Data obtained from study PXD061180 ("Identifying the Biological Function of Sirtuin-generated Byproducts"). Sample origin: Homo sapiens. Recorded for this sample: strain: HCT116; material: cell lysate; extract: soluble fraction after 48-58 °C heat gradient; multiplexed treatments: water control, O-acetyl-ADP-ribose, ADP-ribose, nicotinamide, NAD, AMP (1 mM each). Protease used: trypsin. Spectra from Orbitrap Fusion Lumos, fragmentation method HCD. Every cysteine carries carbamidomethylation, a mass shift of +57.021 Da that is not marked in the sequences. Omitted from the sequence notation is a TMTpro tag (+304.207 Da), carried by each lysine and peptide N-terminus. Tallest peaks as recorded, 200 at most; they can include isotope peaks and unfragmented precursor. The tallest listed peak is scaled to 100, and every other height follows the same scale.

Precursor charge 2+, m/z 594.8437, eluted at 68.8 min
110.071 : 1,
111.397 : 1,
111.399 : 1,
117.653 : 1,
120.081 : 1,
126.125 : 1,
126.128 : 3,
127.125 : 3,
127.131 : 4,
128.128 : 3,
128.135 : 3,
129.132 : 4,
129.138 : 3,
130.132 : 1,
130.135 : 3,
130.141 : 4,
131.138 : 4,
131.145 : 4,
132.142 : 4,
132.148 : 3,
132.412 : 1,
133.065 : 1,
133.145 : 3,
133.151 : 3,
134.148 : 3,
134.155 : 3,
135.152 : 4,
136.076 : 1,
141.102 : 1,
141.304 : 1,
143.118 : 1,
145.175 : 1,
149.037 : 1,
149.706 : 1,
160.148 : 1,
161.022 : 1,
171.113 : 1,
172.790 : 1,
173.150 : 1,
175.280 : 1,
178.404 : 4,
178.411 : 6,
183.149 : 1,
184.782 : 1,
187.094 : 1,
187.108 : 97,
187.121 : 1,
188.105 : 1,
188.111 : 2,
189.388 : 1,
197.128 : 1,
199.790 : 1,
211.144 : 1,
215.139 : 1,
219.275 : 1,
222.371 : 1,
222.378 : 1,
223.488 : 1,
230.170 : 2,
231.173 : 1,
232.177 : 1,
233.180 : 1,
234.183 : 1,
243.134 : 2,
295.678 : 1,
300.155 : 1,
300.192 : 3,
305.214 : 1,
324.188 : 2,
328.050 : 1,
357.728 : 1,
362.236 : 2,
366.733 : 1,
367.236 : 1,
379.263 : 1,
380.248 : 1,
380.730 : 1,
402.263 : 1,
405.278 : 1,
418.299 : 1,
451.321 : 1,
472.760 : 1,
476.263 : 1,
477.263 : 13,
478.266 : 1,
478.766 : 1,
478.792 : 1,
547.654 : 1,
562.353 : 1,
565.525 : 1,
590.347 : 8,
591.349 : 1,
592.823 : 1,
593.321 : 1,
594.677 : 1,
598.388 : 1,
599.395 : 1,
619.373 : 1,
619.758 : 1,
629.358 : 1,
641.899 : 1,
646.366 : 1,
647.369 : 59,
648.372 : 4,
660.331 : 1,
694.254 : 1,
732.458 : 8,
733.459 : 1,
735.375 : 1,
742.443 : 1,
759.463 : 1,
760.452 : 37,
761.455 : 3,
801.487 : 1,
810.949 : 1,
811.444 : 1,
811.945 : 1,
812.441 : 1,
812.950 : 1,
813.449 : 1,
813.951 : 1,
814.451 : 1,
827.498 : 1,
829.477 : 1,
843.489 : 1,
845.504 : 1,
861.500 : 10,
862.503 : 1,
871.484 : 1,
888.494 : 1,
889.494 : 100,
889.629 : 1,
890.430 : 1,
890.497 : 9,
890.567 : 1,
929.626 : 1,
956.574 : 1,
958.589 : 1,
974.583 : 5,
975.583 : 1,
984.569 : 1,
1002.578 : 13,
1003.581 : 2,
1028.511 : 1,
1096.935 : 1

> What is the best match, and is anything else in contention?
GDLGIEIPA
Assignment confidence: 0.99

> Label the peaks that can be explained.
tag reporter at 126.125 | tag reporter at 126.128 | tag reporter at 127.125 | tag reporter at 127.131 | tag reporter at 128.128 | tag reporter at 128.135 | tag reporter at 129.132 | tag reporter at 129.138 | tag reporter at 130.132 | tag reporter at 130.135 | tag reporter at 130.141 | tag reporter at 131.138 | tag reporter at 131.145 | tag reporter at 132.142 | tag reporter at 132.148 | tag reporter at 133.145 | tag reporter at 133.151 | tag reporter at 134.148 | tag reporter at 134.155 | tag reporter at 135.152 | int. LG-CO at 143.118 | int. LG at 171.113 | int. IP-CO at 183.149 | y2 at 187.108 | y2 isotope at 188.111 | int. IP at 211.144 | int. IE-CO at 215.139 | int. IE at 243.134 | int. GIE at 300.155 | y3 at 300.192 | intact tag at 305.214 | b1 at 362.236 | b2 at 477.263 | b2 isotope at 478.266 | a3 at 562.353 | b3 at 590.347 | b3 isotope at 591.349 | a4 at 619.373 | b4-H2O at 629.358 | b4 at 647.369 | b4 isotope at 648.372 | a5 at 732.458 | a5 isotope at 733.459 | b5-H2O at 742.443 | b5 at 760.452 | b5 isotope at 761.455 | a6 at 861.500 | a6 isotope at 862.503 | b6-H2O at 871.484 | b6 at 889.494 | b6 isotope at 890.497 | a7 at 974.583 | a7 isotope at 975.583 | b7-H2O at 984.569 | b7 at 1002.578 | b7 isotope at 1003.581

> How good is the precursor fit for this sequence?
Referenced to the computed m/z of 594.8434, the error is +0.5 ppm.

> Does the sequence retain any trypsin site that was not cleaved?
Zero.

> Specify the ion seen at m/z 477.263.
The annotation at m/z 477.263 is b2, which stands for the first 2 residues (GD), charge 1+.

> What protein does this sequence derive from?
Pyruvate kinase PKM (PKM, P14618), residues 295 to 303; the same sequence is also encoded elsewhere (other genes: 1).